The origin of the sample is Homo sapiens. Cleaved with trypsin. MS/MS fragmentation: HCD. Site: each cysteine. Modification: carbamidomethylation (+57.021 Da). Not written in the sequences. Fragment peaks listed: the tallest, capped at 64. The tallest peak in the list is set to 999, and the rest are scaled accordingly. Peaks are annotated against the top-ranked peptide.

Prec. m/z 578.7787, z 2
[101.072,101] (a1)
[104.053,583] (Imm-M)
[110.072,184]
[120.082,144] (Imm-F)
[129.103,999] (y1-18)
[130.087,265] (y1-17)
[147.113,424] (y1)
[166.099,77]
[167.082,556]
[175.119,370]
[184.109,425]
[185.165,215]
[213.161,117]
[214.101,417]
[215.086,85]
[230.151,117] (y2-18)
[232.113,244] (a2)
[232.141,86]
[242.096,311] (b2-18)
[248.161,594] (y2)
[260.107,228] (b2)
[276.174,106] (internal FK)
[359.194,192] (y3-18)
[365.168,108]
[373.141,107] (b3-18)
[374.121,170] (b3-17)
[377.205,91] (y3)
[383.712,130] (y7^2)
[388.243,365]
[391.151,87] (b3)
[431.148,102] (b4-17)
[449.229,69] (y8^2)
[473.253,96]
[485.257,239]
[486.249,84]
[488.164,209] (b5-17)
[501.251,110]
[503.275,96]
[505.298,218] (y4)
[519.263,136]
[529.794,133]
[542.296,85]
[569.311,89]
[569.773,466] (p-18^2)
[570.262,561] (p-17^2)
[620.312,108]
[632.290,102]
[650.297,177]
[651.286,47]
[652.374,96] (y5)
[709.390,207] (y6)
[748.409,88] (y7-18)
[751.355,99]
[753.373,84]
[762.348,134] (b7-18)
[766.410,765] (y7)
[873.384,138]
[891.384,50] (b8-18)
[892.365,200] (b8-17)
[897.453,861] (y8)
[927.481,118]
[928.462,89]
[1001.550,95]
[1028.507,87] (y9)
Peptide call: QMMGGFKETK
Match confidence: almost certain, 99%
Modified residues: none | Formula: C49H81N13O15S2 | Bonds covered: 9 of 9 | Measured neutral mass: 1155.543 Da